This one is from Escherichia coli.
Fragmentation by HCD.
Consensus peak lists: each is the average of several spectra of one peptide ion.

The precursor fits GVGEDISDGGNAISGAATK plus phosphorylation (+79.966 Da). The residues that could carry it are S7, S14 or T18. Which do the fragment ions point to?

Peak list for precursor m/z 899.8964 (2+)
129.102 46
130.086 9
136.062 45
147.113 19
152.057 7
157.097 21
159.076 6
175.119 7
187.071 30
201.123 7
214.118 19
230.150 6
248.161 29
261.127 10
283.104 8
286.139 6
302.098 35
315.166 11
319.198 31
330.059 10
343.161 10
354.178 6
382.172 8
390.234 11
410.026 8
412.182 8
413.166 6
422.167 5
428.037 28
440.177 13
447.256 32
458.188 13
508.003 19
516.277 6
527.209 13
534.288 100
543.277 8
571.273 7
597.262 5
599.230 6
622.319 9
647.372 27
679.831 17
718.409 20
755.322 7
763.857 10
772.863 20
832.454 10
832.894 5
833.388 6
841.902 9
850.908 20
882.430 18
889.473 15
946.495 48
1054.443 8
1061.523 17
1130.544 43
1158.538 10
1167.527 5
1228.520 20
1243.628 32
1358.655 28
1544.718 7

Modified at S7: GVGEDIS[+79.9663]DGGNAISGAATK. Modification at S7 explains y6+ at 534.288, y7+ at 647.372 and y11+ at 946.495; modification at S14 does not. The observation of y5+ at 447.256, y6+ at 534.288 and y11+ at 946.495 is consistent with S7 and inconsistent with T18.

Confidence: 99%
Peak identities:
129.102 → a2+
130.086 → y1-NH3+
147.113 → y1+
157.097 → b2+
159.076 → internal-GE-CO
187.071 → internal-GE
201.123 → internal-IS
214.118 → b3+
230.150 → y2-H2O+
248.161 → y2+
286.139 → internal-VGE
302.098 → internal-GED
315.166 → a4+
319.198 → y3+
343.161 → b4+
390.234 → y4+
440.177 → b5-H2O+
447.256 → y5+
458.188 → b5+
516.277 → y6-H2O+
534.288 → y6+
543.277 → a6+
571.273 → b6+
622.319 → y14-H3PO4++
647.372 → y7+
679.831 → y15-H3PO4++
718.409 → y8+
755.322 → b8-H3PO4+
772.863 → y17-H3PO4++
832.454 → y9+
850.908 → precursor-H3PO4++
889.473 → y10+
946.495 → y11+
1054.443 → b12-H3PO4+
1061.523 → y12+
1130.544 → y13-H3PO4+
1167.527 → b13-H3PO4+
1228.520 → y13+
1243.628 → y14-H3PO4+
1358.655 → y15-H3PO4+
1544.718 → y17-H3PO4+